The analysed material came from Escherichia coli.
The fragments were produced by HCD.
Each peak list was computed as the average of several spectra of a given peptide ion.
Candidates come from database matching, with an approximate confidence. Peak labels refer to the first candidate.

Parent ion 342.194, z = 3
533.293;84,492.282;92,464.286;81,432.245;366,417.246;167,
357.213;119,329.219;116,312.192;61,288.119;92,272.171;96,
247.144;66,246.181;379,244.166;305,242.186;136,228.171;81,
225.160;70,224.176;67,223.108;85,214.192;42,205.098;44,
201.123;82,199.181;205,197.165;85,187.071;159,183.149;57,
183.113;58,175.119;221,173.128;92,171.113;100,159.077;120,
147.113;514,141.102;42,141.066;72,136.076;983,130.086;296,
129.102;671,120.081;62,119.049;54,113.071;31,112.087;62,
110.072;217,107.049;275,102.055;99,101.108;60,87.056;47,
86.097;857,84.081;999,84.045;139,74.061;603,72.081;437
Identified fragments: 147.113 = y1 +K | 74.061 = y1²⁺ | 246.181 = y2 +V | 432.245 = y4 +GE | 533.293 = y5 +T | 242.186 = b2 +KL | 329.219 = b3 +S | 492.282 = b4 +Y | 129.102 = y1-H2O | 130.086 = y1-NH3 | 228.171 = y2-H2O | 357.213 = y3-H2O | 224.176 = b2-H2O | 225.160 = b2-NH3 | 312.192 = b3-NH3 | 101.108 = a1 | 214.192 = a2 | 464.286 = a4 | 141.066 = int TG-H2O | 159.077 = int TG | 173.128 = int LS-CO | 183.113 = int LS-H2O | 187.071 = int GE | 201.123 = int LS | 288.119 = int TGE | 72.081 = imm V | 84.045 = imm E-H2O | 84.081 = imm K-NH3 | 86.097 = imm L/I | 102.055 = imm E | 136.076 = imm Y
Likeliest peptide: KLSYTGEVK
Est. probability: 0.99
Competing matches: n/a
PTMs: none | Elemental formula: C46H77N11O15 | Monoisotopic mass: 1023.5601 Da | Matched intensity: 78% | Bonds covered: 6 of 8 | Protein match: Transaldolase B (talB, P0A870) | Location: 262-270 | Protein's organism: Escherichia coli